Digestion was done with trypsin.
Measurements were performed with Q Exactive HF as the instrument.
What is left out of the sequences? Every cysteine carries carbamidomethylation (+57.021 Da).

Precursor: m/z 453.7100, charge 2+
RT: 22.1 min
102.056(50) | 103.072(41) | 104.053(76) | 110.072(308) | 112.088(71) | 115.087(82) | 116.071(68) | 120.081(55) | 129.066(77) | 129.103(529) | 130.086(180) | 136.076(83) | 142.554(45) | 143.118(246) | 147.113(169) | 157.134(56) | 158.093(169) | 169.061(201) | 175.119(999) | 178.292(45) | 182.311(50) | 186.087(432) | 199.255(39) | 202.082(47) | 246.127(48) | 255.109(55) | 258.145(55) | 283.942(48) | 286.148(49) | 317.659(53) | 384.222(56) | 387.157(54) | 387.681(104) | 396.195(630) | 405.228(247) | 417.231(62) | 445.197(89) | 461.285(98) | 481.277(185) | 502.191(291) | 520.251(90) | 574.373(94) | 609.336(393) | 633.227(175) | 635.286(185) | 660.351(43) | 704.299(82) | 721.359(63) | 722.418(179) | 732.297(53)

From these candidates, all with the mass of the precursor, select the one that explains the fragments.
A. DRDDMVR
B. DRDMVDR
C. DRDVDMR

A
How many b and y ions match? 9 for A, 6 for B and 6 for C.

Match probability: 0.99
Fragment assignments: immonium M 104.053; immonium R-NH3 112.088; y1-NH3 158.093; y1 175.119; b2-NH3 255.109; b3 387.157; y6-NH3^2 387.681; y6^2 396.195; y3 405.228; prec-NH3^2 445.197; b4 502.191; y4 520.251; b5 633.227; y5 635.286; a6 704.299; b6 732.297